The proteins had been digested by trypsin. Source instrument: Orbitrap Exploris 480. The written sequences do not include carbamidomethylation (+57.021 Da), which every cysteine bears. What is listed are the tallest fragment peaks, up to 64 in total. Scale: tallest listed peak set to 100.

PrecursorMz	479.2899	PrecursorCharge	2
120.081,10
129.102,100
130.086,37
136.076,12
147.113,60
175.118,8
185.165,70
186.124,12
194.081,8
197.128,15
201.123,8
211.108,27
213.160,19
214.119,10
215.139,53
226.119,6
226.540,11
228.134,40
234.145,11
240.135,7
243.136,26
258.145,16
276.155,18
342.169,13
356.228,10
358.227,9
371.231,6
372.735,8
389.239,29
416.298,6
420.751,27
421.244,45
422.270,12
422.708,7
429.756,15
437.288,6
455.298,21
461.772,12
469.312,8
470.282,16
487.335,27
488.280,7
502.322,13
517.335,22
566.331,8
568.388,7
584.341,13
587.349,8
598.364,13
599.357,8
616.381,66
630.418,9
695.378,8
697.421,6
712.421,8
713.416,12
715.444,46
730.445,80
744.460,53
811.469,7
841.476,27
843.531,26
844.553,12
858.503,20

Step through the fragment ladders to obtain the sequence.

The precursor at m/z 479.2899, charge 2+, has a neutral mass of 956.565 Da.

y ions: C-terminus first, starting mass water plus a proton (19.018):
y1 147.113: +128.095 = K
y2 276.155: +129.042 = E
y3 389.239: +113.084 = L/I
y4 517.335: +128.096 = K
y6 730.445: +213.110 = possibly G + R, or N + V
y7 858.503: +128.058 = Q
Gap from the last y ion to MH+: 99.07 = V

Start at 1.007 (a proton) and follow the b series from the N-terminus:
b2 228.134: +227.127 = possibly A + R, or L/I + N, or Q + V
b? 811.469: +583.335 = a gap, left open
Difference between MH+ less water and the last b ion: 128.09 = K

So far the sequence reads VQ[gap 213.110]KLEK, with masses in place of the unread parts. Each L may be isoleucine.

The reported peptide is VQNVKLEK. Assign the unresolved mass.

213.110 = NV (calculated 213.111)
Total: 956.565 Da calculated, 956.565 Da from the precursor.

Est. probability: 0.99
Fragment annotation: 147.113 y1; 276.155 y2; 389.239 y3; 517.335 y4; 730.445 y6; 858.503 y7; 429.756 y7++; 228.134 b2; 811.469 b7; 129.102 y1-H2O; 130.086 y1-NH3; 258.145 y2-H2O; 371.231 y3-H2O; 713.416 y6-NH3; 841.476 y7-NH3; 420.751 y7-H2O++; 421.244 y7-NH3++; 211.108 b2-NH3; 470.282 precursor-H2O++; 455.298 internal NVKL